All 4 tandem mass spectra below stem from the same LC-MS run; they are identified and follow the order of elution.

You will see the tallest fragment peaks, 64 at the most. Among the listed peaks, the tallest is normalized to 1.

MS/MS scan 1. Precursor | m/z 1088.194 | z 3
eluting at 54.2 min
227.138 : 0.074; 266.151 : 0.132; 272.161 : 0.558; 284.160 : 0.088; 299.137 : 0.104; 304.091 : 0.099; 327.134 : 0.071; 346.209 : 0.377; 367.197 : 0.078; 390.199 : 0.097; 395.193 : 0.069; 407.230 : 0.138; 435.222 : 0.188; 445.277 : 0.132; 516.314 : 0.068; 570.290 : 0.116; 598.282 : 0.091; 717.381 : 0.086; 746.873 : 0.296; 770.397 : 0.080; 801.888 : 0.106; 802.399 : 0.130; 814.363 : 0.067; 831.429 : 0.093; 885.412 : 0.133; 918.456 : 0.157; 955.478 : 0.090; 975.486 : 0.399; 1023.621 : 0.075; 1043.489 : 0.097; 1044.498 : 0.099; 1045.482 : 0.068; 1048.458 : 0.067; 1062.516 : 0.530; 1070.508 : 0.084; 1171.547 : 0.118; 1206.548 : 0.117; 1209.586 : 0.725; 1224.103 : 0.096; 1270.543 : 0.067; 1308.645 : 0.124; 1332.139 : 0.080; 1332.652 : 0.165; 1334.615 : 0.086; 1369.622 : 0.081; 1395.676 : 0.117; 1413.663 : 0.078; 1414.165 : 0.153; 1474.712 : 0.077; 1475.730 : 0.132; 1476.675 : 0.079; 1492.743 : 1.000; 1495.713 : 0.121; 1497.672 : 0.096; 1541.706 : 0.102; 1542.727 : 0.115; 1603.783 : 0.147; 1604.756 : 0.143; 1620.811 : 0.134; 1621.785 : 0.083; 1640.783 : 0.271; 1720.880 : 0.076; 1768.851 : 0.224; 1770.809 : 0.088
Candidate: TGIYYTDANGEDKLVQPSVFSGSNSNAVAQK at M+2
Certainty: 0.85
Not ruled out: TGIYYTDANGEDKLVQ(+0.98)PSVFSGSNSNAVAQK at M+1, 0.10
Either deamidation, or the instrument picked a heavier isotope.
Modified residues: none
Share of listed intensity explained: 79%
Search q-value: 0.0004
Residues whose order the peaks leave open: T1-I3, T6-D7, N9-L14, S25-N26, A29-K31
Marked peaks for the first candidate:
227.138 : 0.074 <none>; 266.151 : 0.132 <int(PSV-H2O)>; 272.161 : 0.558 <b3+>; 284.160 : 0.088 <int(PSV)>; 299.137 : 0.104 <int(YY-CO)>; 304.091 : 0.099 <none>; 327.134 : 0.071 <int(YY)>; 346.209 : 0.377 <y3+>; 367.197 : 0.078 <none>; 390.199 : 0.097 <none>; 395.193 : 0.069 <none>; 407.230 : 0.138 <a4+>; 435.222 : 0.188 <b4+>; 445.277 : 0.132 <y4+>; 516.314 : 0.068 <y5+>; 570.290 : 0.116 <a5+>; 598.282 : 0.091 <b5+>; 717.381 : 0.086 <y7+>; 746.873 : 0.296 <y15++>; 770.397 : 0.080 <none>; 801.888 : 0.106 <y16-H2O++>; 802.399 : 0.130 <y16-NH3++>; 814.363 : 0.067 <b7+>; 831.429 : 0.093 <y8+>; 885.412 : 0.133 <b8+>; 918.456 : 0.157 <y9+>; 955.478 : 0.090 <none>; 975.486 : 0.399 <y10+>; 1023.621 : 0.075 <none>; 1043.489 : 0.097 <none>; 1044.498 : 0.099 <y11-H2O+>; 1045.482 : 0.068 <y11-NH3+>; 1048.458 : 0.067 <none>; 1062.516 : 0.530 <y11+>; 1070.508 : 0.084 <none>; 1171.547 : 0.118 <none>; 1206.548 : 0.117 <b23-H2O++>; 1209.586 : 0.725 <y12+>; 1224.103 : 0.096 <y24++>; 1270.543 : 0.067 <none>; 1308.645 : 0.124 <y13+>; 1332.139 : 0.080 <y26++>; 1332.652 : 0.165 <none>; 1334.615 : 0.086 <none>; 1369.622 : 0.081 <none>; 1395.676 : 0.117 <y14+>; 1413.663 : 0.078 <y27++>; 1414.165 : 0.153 <y27++ M+1>; 1474.712 : 0.077 <y15-H2O+>; 1475.730 : 0.132 <y15-NH3+>; 1476.675 : 0.079 <none>; 1492.743 : 1.000 <y15+>; 1495.713 : 0.121 <none>; 1497.672 : 0.096 <none>; 1541.706 : 0.102 <b14+>; 1542.727 : 0.115 <y29-H2O++>; 1603.783 : 0.147 <y16-NH3+>; 1604.756 : 0.143 <none>; 1620.811 : 0.134 <y16+>; 1621.785 : 0.083 <none>; 1640.783 : 0.271 <b15+>; 1720.880 : 0.076 <none>; 1768.851 : 0.224 <b16+>; 1770.809 : 0.088 <none>

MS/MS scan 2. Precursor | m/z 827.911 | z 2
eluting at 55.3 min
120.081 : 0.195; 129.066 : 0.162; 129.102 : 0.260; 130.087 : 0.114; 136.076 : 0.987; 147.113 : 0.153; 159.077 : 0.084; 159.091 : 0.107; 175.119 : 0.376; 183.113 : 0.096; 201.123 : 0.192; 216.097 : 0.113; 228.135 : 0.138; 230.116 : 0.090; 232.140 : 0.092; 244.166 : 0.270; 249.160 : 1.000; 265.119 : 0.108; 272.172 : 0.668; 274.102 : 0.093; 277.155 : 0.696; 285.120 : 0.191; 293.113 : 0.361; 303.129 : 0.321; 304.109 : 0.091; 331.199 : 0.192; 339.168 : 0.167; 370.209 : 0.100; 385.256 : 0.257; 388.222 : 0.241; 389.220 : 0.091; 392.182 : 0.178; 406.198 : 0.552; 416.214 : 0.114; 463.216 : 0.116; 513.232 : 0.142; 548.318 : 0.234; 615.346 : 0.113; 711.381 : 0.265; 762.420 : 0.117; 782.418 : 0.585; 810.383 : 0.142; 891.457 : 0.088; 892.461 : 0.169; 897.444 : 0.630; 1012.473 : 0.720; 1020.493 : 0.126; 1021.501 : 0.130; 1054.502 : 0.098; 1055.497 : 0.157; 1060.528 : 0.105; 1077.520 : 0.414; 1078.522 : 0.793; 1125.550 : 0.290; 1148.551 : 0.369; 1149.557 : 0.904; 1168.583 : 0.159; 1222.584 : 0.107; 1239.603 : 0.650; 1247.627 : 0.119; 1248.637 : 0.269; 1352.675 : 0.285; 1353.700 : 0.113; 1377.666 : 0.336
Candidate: IYEVAGEEFNIGSPK at M+2
Certainty: 0.99
Modified residues: none
Share of listed intensity explained: 50%
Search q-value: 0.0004
Residues whose order the peaks leave open: I1-Y2, N10-I11
Marked peaks:
120.081 : 0.195 <F immonium>; 129.066 : 0.162 <none>; 129.102 : 0.260 <y1-H2O+>; 130.087 : 0.114 <y1-NH3+>; 136.076 : 0.987 <Y immonium>; 147.113 : 0.153 <y1+>; 159.077 : 0.084 <none>; 159.091 : 0.107 <none>; 175.119 : 0.376 <none>; 183.113 : 0.096 <none>; 201.123 : 0.192 <none>; 216.097 : 0.113 <none>; 228.135 : 0.138 <int(VAG)>; 230.116 : 0.090 <none>; 232.140 : 0.092 <none>; 244.166 : 0.270 <y2+>; 249.160 : 1.000 <a2+>; 265.119 : 0.108 <none>; 272.172 : 0.668 <none>; 274.102 : 0.093 <none>; 277.155 : 0.696 <b2+>; 285.120 : 0.191 <none>; 293.113 : 0.361 <none>; 303.129 : 0.321 <none>; 304.109 : 0.091 <none>; 331.199 : 0.192 <y3+>; 339.168 : 0.167 <none>; 370.209 : 0.100 <y4-H2O+>; 385.256 : 0.257 <none>; 388.222 : 0.241 <y4+>; 389.220 : 0.091 <none>; 392.182 : 0.178 <int(YEV)>; 406.198 : 0.552 <b3+>; 416.214 : 0.114 <none>; 463.216 : 0.116 <int(YEVA)>; 513.232 : 0.142 <none>; 548.318 : 0.234 <none>; 615.346 : 0.113 <y6+>; 711.381 : 0.265 <none>; 762.420 : 0.117 <y7+>; 782.418 : 0.585 <none>; 810.383 : 0.142 <none>; 891.457 : 0.088 <y8+>; 892.461 : 0.169 <y8+ M+1>; 897.444 : 0.630 <none>; 1012.473 : 0.720 <none>; 1020.493 : 0.126 <y9+>; 1021.501 : 0.130 <y9+ M+1>; 1054.502 : 0.098 <none>; 1055.497 : 0.157 <none>; 1060.528 : 0.105 <none>; 1077.520 : 0.414 <y10+>; 1078.522 : 0.793 <y10+ M+1>; 1125.550 : 0.290 <none>; 1148.551 : 0.369 <y11+>; 1149.557 : 0.904 <y11+ M+1>; 1168.583 : 0.159 <none>; 1222.584 : 0.107 <none>; 1239.603 : 0.650 <none>; 1247.627 : 0.119 <y12+>; 1248.637 : 0.269 <y12+ M+1>; 1352.675 : 0.285 <none>; 1353.700 : 0.113 <none>; 1377.666 : 0.336 <none>

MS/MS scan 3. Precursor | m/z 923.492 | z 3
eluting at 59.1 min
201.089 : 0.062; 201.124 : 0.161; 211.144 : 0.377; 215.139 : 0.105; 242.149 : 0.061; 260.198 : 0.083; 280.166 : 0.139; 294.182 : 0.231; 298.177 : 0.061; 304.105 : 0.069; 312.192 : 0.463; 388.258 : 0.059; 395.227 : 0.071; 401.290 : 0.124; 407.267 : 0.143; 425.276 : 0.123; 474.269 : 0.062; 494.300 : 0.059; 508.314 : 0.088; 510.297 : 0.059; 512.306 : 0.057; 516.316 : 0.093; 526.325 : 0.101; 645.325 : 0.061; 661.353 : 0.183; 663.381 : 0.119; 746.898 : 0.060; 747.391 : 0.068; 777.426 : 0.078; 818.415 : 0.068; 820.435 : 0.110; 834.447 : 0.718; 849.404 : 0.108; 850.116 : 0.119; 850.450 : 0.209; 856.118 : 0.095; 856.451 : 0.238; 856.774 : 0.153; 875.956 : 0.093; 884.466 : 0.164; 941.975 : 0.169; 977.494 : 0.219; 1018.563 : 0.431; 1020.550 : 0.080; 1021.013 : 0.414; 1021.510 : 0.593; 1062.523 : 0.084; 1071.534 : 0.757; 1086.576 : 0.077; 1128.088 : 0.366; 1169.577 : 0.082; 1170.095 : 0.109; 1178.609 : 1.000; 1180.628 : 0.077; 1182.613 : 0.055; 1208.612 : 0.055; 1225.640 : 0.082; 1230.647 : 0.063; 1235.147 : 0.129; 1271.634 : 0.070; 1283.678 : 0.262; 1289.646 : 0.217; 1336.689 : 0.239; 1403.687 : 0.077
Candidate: VTPITLTSADQFRPGPPPMVGSEQLK at M+2
Certainty: 0.99
Modified residues: none
Share of listed intensity explained: 67%
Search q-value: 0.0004
Residues whose order the peaks leave open: V1-T2, P14-G15, P16-V20, G21-E23, L25-K26
Marked peaks:
201.089 : 0.062 <none>; 201.124 : 0.161 <b2+>; 211.144 : 0.377 <int(PI)>; 215.139 : 0.105 <int(IT)>; 242.149 : 0.061 <int(QL)>; 260.198 : 0.083 <y2+>; 280.166 : 0.139 <b3-H2O+>; 294.182 : 0.231 <int(TPI-H2O)>; 298.177 : 0.061 <b3+>; 304.105 : 0.069 <none>; 312.192 : 0.463 <int(TPI)>; 388.258 : 0.059 <y3+>; 395.227 : 0.071 <none>; 401.290 : 0.124 <none>; 407.267 : 0.143 <none>; 425.276 : 0.123 <int(PITL)>; 474.269 : 0.062 <none>; 494.300 : 0.059 <b5-H2O+>; 508.314 : 0.088 <none>; 510.297 : 0.059 <none>; 512.306 : 0.057 <b5+>; 516.316 : 0.093 <none>; 526.325 : 0.101 <int(PITLT)>; 645.325 : 0.061 <none>; 661.353 : 0.183 <y6+>; 663.381 : 0.119 <none>; 746.898 : 0.060 <y14++>; 747.391 : 0.068 <none>; 777.426 : 0.078 <none>; 818.415 : 0.068 <none>; 820.435 : 0.110 <y15++>; 834.447 : 0.718 <none>; 849.404 : 0.108 <none>; 850.116 : 0.119 <none>; 850.450 : 0.209 <none>; 856.118 : 0.095 <y24+++>; 856.451 : 0.238 <y24+++ M+1>; 856.774 : 0.153 <none>; 875.956 : 0.093 <y16-NH3++>; 884.466 : 0.164 <y16++>; 941.975 : 0.169 <y17++>; 977.494 : 0.219 <y18++>; 1018.563 : 0.431 <none>; 1020.550 : 0.080 <none>; 1021.013 : 0.414 <y19++>; 1021.510 : 0.593 <y19++ M+1>; 1062.523 : 0.084 <y20-H2O++>; 1071.534 : 0.757 <y20++>; 1086.576 : 0.077 <none>; 1128.088 : 0.366 <y21++>; 1169.577 : 0.082 <y22-H2O++>; 1170.095 : 0.109 <y22-NH3++>; 1178.609 : 1.000 <y22++>; 1180.628 : 0.077 <none>; 1182.613 : 0.055 <y11+>; 1208.612 : 0.055 <none>; 1225.640 : 0.082 <none>; 1230.647 : 0.063 <none>; 1235.147 : 0.129 <y23++>; 1271.634 : 0.070 <none>; 1283.678 : 0.262 <y24++>; 1289.646 : 0.217 <none>; 1336.689 : 0.239 <y13+>; 1403.687 : 0.077 <none>

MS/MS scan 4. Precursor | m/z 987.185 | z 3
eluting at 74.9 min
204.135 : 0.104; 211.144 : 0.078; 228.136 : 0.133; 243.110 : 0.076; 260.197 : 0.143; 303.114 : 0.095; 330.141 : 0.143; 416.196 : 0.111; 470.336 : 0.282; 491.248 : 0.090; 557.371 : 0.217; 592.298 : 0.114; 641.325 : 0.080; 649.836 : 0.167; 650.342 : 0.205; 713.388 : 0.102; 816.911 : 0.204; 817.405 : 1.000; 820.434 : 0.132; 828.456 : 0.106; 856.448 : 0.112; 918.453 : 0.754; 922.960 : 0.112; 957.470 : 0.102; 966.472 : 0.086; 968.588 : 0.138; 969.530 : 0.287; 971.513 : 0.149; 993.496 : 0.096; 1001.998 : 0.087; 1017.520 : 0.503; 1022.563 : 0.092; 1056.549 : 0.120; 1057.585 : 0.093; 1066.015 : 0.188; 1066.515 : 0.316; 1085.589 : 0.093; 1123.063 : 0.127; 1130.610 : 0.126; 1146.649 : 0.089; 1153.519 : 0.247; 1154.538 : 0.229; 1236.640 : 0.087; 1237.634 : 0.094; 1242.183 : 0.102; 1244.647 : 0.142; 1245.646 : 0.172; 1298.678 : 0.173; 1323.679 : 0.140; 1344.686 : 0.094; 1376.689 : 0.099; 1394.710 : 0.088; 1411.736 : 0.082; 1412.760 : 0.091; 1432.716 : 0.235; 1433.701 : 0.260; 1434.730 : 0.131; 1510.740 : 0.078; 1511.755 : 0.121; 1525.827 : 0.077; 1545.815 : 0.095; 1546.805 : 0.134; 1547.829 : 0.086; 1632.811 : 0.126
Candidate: NLKEVEEISNQIIGM(+15.99)NLVTPQTSAEGK at M+1
Certainty: 0.85
Modified residues: oxidation on M15
Share of listed intensity explained: 36%
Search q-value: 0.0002
Residues whose order the peaks leave open: N1-L2, K3-E4, V5-E6, E7-M15, P20-Q21, S23-E25, G26-K27
Marked peaks:
204.135 : 0.104 <y2+>; 211.144 : 0.078 <none>; 228.136 : 0.133 <b2+>; 243.110 : 0.076 <none>; 260.197 : 0.143 <none>; 303.114 : 0.095 <none>; 330.141 : 0.143 <int(SNQ)>; 416.196 : 0.111 <none>; 470.336 : 0.282 <none>; 491.248 : 0.090 <y5+>; 557.371 : 0.217 <none>; 592.298 : 0.114 <y6+>; 641.325 : 0.080 <none>; 649.836 : 0.167 <none>; 650.342 : 0.205 <none>; 713.388 : 0.102 <b6+>; 816.911 : 0.204 <none>; 817.405 : 1.000 <y8+>; 820.434 : 0.132 <none>; 828.456 : 0.106 <none>; 856.448 : 0.112 <none>; 918.453 : 0.754 <y9+>; 922.960 : 0.112 <none>; 957.470 : 0.102 <none>; 966.472 : 0.086 <none>; 968.588 : 0.138 <none>; 969.530 : 0.287 <none>; 971.513 : 0.149 <b17++>; 993.496 : 0.096 <y19-H2O++>; 1001.998 : 0.087 <none>; 1017.520 : 0.503 <y10+>; 1022.563 : 0.092 <none>; 1056.549 : 0.120 <none>; 1057.585 : 0.093 <none>; 1066.015 : 0.188 <none>; 1066.515 : 0.316 <none>; 1085.589 : 0.093 <none>; 1123.063 : 0.127 <none>; 1130.610 : 0.126 <y11+>; 1146.649 : 0.089 <none>; 1153.519 : 0.247 <none>; 1154.538 : 0.229 <none>; 1236.640 : 0.087 <none>; 1237.634 : 0.094 <y23++>; 1242.183 : 0.102 <none>; 1244.647 : 0.142 <y12+>; 1245.646 : 0.172 <y12+ M+1>; 1298.678 : 0.173 <none>; 1323.679 : 0.140 <none>; 1344.686 : 0.094 <none>; 1376.689 : 0.099 <none>; 1394.710 : 0.088 <none>; 1411.736 : 0.082 <none>; 1412.760 : 0.091 <none>; 1432.716 : 0.235 <none>; 1433.701 : 0.260 <none>; 1434.730 : 0.131 <none>; 1510.740 : 0.078 <none>; 1511.755 : 0.121 <none>; 1525.827 : 0.077 <none>; 1545.815 : 0.095 <none>; 1546.805 : 0.134 <none>; 1547.829 : 0.086 <none>; 1632.811 : 0.126 <none>

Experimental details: Material from Maribacter sp. MAR_2009_72 was analysed. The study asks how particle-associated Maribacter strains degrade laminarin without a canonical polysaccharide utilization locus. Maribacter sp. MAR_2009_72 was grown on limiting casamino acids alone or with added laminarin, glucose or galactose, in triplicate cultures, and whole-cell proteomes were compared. The digest was prepared with trypsin. MS instrument: Q Exactive HF | fragmentation: HCD.